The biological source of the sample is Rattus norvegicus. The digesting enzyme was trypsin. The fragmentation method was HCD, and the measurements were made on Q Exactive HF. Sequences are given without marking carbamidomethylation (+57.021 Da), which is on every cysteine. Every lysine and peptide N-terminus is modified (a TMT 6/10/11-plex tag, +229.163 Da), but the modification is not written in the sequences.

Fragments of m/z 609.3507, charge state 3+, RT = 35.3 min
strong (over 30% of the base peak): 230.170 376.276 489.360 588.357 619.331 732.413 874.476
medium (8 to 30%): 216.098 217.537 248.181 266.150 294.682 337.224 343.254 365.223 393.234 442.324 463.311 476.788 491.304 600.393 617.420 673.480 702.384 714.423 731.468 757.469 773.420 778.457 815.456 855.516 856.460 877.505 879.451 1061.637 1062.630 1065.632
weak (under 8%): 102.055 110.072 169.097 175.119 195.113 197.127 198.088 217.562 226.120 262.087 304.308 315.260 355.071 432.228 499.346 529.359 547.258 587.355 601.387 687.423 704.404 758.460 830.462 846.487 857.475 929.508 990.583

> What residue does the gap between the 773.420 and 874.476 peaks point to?
With a residue mass of 101.048, threonine (T) matches the gap of 101.056.

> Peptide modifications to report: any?
Nope.

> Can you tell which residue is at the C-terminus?
It is lysine (K).

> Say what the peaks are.
376.28 → y1 +K
491.30 → y2 +D
588.36 → y3 +P
294.68 → y3²⁺
687.42 → y4 +V
758.46 → y5 +A
855.52 → y6 +P
476.79 → y7²⁺ +P
343.25 → b1 +I
702.38 → b4 +TEE
773.42 → b5 +A
874.48 → b6 +T
856.46 → b6-H2O
315.26 → a1
266.15 → internal PPA
102.06 → imm E
230.17 → intact tag

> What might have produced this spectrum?
ITEEATPPAVPDK (very high, 99%)